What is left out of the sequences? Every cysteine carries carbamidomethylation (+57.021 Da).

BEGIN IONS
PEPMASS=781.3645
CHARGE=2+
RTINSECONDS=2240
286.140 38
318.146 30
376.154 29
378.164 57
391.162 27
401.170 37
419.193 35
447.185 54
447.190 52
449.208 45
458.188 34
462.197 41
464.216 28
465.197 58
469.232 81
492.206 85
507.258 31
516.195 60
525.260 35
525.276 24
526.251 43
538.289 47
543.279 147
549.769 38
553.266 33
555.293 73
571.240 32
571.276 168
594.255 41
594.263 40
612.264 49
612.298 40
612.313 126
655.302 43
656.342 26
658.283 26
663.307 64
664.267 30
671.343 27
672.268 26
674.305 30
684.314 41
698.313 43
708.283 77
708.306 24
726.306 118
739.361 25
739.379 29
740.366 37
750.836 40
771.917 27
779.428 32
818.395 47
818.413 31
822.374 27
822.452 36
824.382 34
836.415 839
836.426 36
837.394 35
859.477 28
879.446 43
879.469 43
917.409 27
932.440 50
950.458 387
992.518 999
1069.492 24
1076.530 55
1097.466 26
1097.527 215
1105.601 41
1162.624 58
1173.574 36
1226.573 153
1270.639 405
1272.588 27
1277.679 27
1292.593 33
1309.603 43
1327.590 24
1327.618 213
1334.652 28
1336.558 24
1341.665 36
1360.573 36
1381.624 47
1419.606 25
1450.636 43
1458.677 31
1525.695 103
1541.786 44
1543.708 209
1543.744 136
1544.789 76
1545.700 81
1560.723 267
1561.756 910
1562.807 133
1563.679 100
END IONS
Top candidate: AYTEFNPSNYVEK (firm, 99%)
Calculated mass: 1560.7096 Da
Mass error: +3.1 ppm
Residues whose order the peaks leave open: A1-Y2, S8-N9, Y10-K13
Ions assigned:
- 836.415: y7
- 950.458: y8
- 1097.527: y9
- 1327.618: y11
- 1226.573: y10
- 726.306: b6
- 492.206: internal TEFN
- 465.197: b4
- 378.164: internal TEF
- 447.190: b4-H2O
- 932.440: y8-H2O
- 612.264: b5
- 538.289: y4
- 698.313: a6
- 655.302: y11-H2O++
- 1309.603: y11-H2O
- 462.197: internal PSNY
- 594.255: b5-H2O
- 818.413: y7-H2O
- 318.146: b3-H2O
- 464.216: internal SNYV
- 391.162: internal EFN
- 739.361: y6
- 708.306: b6-H2O

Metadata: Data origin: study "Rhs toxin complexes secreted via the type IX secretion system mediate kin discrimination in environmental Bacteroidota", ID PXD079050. The biological source of the sample is Chryseobacterium nematophagum. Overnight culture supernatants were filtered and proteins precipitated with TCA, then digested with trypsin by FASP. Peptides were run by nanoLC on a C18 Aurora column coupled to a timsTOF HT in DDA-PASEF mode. The sample: material: culture supernatant (secreted proteins); time: overnight culture; extract: TCA precipitation. Digestion: trypsin. Spectra from timsTOF HT.